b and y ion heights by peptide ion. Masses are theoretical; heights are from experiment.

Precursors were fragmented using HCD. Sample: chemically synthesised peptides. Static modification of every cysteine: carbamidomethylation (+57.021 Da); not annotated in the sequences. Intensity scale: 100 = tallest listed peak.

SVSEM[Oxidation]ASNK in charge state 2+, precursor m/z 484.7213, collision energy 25
147.113;5 y1+ | 187.108;36 b2+ | 261.156;2 y2+
274.140;2 b3+ | 348.188;2 y3+ | 391.671;13 y7++
419.225;4 y4+ | 441.205;2 y8++ | 566.260;7 y5+
695.303;6 y6+ | 782.335;100 y7+

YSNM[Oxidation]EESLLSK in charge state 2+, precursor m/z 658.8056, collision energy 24
147.113;13 y1+ | 234.145;58 y2+ | 251.103;27 b2+
347.229;30 y3+ | 365.146;11 b3+ | 460.313;8 y4+
476.736;8 y8++ | 512.181;13 b4+ | 533.758;100 y9++
547.345;23 y5+ | 577.274;40 y10++ | 676.388;27 y6+
770.266;6 b6+ | 805.430;43 y7+ | 857.298;3 b7+
952.466;28 y8+ | 970.382;8 b8+ | 1066.509;44 y9+
1083.466;10 b9+ | 1153.541;33 y10+ | 1170.498;2 b10+

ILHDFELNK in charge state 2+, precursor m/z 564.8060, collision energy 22
147.113;3 y1+ | 227.175;7 b2+ | 261.156;3 y2+
364.234;10 b3+ | 374.240;3 y3+ | 451.722;100 y7++
479.261;3 b4+ | 503.282;1 y4+ | 508.264;18 y8++
626.330;1 b5+ | 650.351;4 y5+ | 755.372;4 b6+
765.378;13 y6+ | 868.456;4 b7+ | 902.437;18 y7+
982.499;3 b8+ | 1015.521;1 y8+

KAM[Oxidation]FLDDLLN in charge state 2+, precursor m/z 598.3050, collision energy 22
133.061;100 y1+ | 200.139;1 b2+ | 246.145;29 y2+
347.175;3 b3+ | 359.229;1 y3+ | 419.194;4 b7++
474.256;1 y4+ | 475.736;17 b8++ | 494.243;2 b4+
532.278;15 b9++ | 589.283;4 y5+ | 607.327;6 b5+
702.367;1 y6+ | 722.354;3 b6+ | 837.381;16 b7+
849.435;1 y7+ | 950.465;81 b8+ | 996.471;1 y8+
1063.549;81 b9+

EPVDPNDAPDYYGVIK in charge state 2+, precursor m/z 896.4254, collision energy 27
147.113;13 y1+ | 227.103;9 b2+ | 260.197;17 y2+
416.287;13 y4+ | 441.198;13 b4+ | 579.350;7 y5+
676.330;61 y12++ | 733.844;18 y13++ | 742.413;12 y6+
831.904;12 y15++ | 838.358;11 b8+ | 857.440;7 y7+
954.493;100 y8+ | 1025.530;42 y9+ | 1140.557;23 y10+
1254.600;12 y11+ | 1351.653;74 y12+ | 1466.680;24 y13+